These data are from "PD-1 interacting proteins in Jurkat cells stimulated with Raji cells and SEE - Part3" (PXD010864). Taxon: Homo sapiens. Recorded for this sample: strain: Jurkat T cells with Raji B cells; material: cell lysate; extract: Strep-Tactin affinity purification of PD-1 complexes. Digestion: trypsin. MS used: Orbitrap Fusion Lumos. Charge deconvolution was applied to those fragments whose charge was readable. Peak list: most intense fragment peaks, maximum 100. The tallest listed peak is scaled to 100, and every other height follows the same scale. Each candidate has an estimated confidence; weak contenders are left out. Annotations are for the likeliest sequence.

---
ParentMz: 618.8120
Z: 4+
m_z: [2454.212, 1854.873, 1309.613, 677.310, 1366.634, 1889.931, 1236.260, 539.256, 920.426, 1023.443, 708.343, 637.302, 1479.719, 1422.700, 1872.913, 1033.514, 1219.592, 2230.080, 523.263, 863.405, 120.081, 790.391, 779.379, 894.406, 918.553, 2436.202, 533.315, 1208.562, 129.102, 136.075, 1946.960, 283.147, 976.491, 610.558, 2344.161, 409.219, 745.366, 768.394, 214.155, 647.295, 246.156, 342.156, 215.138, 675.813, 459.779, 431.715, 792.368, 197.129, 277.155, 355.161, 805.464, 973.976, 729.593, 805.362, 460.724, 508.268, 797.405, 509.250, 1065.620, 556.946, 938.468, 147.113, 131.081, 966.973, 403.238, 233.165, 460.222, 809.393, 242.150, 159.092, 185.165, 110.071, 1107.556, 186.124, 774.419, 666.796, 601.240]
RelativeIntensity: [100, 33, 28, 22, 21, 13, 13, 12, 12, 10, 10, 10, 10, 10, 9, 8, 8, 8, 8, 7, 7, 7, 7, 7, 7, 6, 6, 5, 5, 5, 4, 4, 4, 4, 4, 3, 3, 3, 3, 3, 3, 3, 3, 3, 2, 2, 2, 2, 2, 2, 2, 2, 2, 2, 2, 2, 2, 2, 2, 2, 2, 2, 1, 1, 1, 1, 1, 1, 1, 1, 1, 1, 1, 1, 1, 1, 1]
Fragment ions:
  110.07 Imm-H
  120.08 Imm-F
  136.08 Imm-Y
  214.16 a2
  242.15 b2
  246.16 y2
  409.22 y3
  460.22 b7-H2O++
  508.27 b4-H2O
  509.25 b4-NH3
  523.26 y4
  637.30 y5
  708.34 y6
  768.39 y14++
  779.38 y7
  792.37 b6-NH3
  809.39 b6
  894.41 y8
  920.43 b7-NH3
  966.97 b17-NH3++
  973.98 y17++
  1023.44 y9
  1033.51 b8-NH3
  1208.56 y11
  1309.61 y12
  1422.70 y13
  1946.96 y17
  2344.16 y20
Putative peptide: QLFHPE[Carbamidomethyl]QLITGKEDAANNYAR
Probability: 75%
Precursor neutral mass: 2471.219 Da